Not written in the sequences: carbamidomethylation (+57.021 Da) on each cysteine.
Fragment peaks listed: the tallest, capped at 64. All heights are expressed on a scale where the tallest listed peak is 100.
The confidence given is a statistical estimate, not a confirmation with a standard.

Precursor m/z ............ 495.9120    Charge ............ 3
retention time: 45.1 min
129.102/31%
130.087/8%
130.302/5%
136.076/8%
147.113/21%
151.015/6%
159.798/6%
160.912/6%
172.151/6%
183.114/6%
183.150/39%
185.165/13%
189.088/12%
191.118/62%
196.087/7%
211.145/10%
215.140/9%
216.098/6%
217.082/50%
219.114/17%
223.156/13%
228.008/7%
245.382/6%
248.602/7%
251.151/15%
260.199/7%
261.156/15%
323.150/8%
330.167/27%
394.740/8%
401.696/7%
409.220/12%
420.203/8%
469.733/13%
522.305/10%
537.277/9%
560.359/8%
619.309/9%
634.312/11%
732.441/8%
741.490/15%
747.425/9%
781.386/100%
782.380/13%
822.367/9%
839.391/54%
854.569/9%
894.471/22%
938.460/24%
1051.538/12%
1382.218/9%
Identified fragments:
| m/z | ion |
|---|---|
| 191.118 | a2 |
| 839.391 | y7 |
| 129.102 | y1-H2O |
| 330.167 | internal SEL |
| 938.460 | y8 |
| 147.113 | y1 |
| 219.114 | b2 |
| 261.156 | y2 |
| 469.733 | y8++ |
| 1051.538 | y9 |
| 634.312 | y11++ |
| 822.367 | y7-NH3 |
| 619.309 | y5 |
| 420.203 | y7++ |
| 136.076 | immonium Y |
| 130.087 | y1-NH3 |
Match: AFSELVGYDKDNK
ID confidence: 99%
Mods: none | Elemental formula: C66H100N16O23 | Monoisotopic mass: 1484.7147 Da | Explained intensity: 41% | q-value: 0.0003 | Organism: Plasmodium berghei | Precursor neutral mass: 1484.714 Da

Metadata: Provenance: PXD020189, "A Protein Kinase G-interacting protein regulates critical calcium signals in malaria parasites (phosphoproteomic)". Source organism: Plasmodium berghei ANKA. The sample: strain: ANKA. Digest: trypsin. Instrument of acquisition: Orbitrap Fusion Lumos.